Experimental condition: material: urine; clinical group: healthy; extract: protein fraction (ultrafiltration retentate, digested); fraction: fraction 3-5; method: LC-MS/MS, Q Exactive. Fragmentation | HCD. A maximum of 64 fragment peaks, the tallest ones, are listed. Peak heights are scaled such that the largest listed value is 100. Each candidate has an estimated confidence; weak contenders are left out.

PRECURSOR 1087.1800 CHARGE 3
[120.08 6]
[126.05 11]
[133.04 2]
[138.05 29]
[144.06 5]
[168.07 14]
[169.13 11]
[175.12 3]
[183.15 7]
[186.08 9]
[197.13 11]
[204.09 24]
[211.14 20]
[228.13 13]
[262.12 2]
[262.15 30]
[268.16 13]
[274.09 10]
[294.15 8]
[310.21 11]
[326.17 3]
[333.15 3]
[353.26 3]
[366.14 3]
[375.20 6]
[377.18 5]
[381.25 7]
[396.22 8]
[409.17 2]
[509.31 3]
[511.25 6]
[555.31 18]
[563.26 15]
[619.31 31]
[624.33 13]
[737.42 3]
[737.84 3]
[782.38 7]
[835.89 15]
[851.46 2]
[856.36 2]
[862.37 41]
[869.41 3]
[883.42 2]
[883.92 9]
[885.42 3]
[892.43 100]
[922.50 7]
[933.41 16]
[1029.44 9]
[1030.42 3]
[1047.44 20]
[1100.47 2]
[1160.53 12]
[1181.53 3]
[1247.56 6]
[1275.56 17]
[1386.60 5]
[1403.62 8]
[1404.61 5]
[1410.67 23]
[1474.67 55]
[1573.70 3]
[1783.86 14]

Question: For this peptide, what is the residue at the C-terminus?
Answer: Arginine, written R.

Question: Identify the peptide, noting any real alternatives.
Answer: HM[Oxidation]ESEELNGAYKAIPVAQDLNAPSDWDSR
Certainty: 90%
Other possibilities: none close

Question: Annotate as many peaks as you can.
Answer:
y16++: 892.43
y13+: 1474.67
y7+: 862.37
y2+: 262.15
y9+: 1047.44
int IP: 211.14
y11+: 1275.56
y8+: 933.41
y15++: 835.89
y4+: 563.26
y16+: 1783.86
int PVAQDL: 624.33
int LN: 228.13
int PVA: 268.16
y10+: 1160.53
int PV: 197.13
int PV-CO: 169.13
int IPV: 310.21
y16-NH3++: 883.92
y9-H2O+: 1029.44
int PVAQ: 396.22
y12+: 1403.62
int IP-CO: 183.15
int AIPV: 381.25
int PVAQD: 511.25
y3+: 377.18
y12-NH3+: 1386.60
y13++: 737.84
y14+: 1573.70
y1+: 175.12
y9-NH3+: 1030.42
y16-H2O++: 883.42

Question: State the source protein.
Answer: Osteopontin (SPP1, P10451), residues 192 to 220.

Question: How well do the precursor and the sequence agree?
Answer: The expected m/z is 1087.1702, making the error +9.0 ppm.

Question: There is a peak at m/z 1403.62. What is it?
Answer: The peak at m/z 1403.62 is assigned to y12+, which represents the last 12 residues (QDLNAPSDWDSR), charge 1+.

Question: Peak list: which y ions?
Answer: y1, y2, y3, y4, y7, y8, y9, y10, y11, y12, y13, y14, y15 and y16.